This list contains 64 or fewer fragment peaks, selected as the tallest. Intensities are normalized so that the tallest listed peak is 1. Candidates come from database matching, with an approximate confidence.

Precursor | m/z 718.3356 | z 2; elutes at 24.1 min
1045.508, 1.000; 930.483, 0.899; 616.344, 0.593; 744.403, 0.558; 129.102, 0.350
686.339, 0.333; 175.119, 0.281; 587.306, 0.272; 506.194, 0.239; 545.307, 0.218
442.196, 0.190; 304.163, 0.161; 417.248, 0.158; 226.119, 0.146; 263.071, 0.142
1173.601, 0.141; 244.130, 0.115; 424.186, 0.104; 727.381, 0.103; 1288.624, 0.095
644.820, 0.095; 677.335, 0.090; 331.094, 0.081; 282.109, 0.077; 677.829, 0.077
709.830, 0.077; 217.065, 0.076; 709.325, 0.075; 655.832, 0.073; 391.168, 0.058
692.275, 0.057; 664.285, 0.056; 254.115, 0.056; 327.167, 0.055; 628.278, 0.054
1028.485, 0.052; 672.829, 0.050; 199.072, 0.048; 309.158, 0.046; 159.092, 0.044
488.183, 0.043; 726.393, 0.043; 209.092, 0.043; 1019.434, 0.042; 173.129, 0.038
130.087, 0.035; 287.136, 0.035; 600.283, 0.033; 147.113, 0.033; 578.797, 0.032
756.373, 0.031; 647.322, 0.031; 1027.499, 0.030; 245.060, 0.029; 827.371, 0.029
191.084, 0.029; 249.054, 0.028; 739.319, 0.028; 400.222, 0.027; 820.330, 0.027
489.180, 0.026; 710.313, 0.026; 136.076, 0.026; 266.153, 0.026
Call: M[Oxidation]DKDWQAQIER
Chance of being right: 99%
Lower-ranked matches: none
Modified residues: oxidation on M1
Chemical formula: C60H94N18O21S
Calculated mass: 1434.6562 Da
Intensity explained: 79%
Backbone bonds with an ion: 10 of 10
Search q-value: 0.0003
Protein: GTP-binding nuclear protein Ran (Ran, Q9VZ23)
Location: 189-199
Order not shown by the fragments: none
Ion assignments:
1045.508, 1.000 <y(8)>; 930.483, 0.899 <y(7)>; 616.344, 0.593 <y(5)>; 744.403, 0.558 <y(6)>; 129.102, 0.350 <?>
686.339, 0.333 <prec-CH4SO++>; 175.119, 0.281 <y(1)>; 587.306, 0.272 <y(9)++>; 506.194, 0.239 <b(4)>; 545.307, 0.218 <y(4)>
442.196, 0.190 <b(4)-CH4SO>; 304.163, 0.161 <y(2)>; 417.248, 0.158 <y(3)>; 226.119, 0.146 <?>; 263.071, 0.142 <b(2)>
1173.601, 0.141 <y(9)>; 244.130, 0.115 <int DK>; 424.186, 0.104 <?>; 727.381, 0.103 <y(6)-NH3>; 1288.624, 0.095 <y(10)>
644.820, 0.095 <y(10)++>; 677.335, 0.090 <?>; 331.094, 0.081 <?>; 282.109, 0.077 <?>; 677.829, 0.077 <?>
709.830, 0.077 <prec-NH3++>; 217.065, 0.076 <?>; 709.325, 0.075 <prec-H2O++>; 655.832, 0.073 <?>; 391.168, 0.058 <b(3)>
692.275, 0.057 <b(5)>; 664.285, 0.056 <?>; 254.115, 0.056 <?>; 327.167, 0.055 <b(3)-CH4SO>; 628.278, 0.054 <b(5)-CH4SO>
1028.485, 0.052 <y(8)-NH3>; 672.829, 0.050 <?>; 199.072, 0.048 <b(2)-CH4SO>; 309.158, 0.046 <?>; 159.092, 0.044 <imm W>
488.183, 0.043 <b(4)-H2O>; 726.393, 0.043 <y(6)-H2O>; 209.092, 0.043 <?>; 1019.434, 0.042 <b(8)>; 173.129, 0.038 <?>
130.087, 0.035 <?>; 287.136, 0.035 <y(2)-NH3>; 600.283, 0.033 <?>; 147.113, 0.033 <?>; 578.797, 0.032 <y(9)-NH3++>
756.373, 0.031 <?>; 647.322, 0.031 <?>; 1027.499, 0.030 <y(8)-H2O>; 245.060, 0.029 <b(2)-H2O>; 827.371, 0.029 <b(7)-CH4SO>
191.084, 0.029 <?>; 249.054, 0.028 <?>; 739.319, 0.028 <?>; 400.222, 0.027 <y(3)-NH3>; 820.330, 0.027 <b(6)>
489.180, 0.026 <?>; 710.313, 0.026 <?>; 136.076, 0.026 <?>; 266.153, 0.026 <?>

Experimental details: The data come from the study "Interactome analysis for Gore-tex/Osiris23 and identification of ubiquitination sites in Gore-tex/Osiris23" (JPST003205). The specimen is from Drosophila melanogaster. Sample details: strain: Schneider 2 (S2) cells; material: cultured cells; medium: Sf-900II serum-free medium. Cleavage enzyme: trypsin.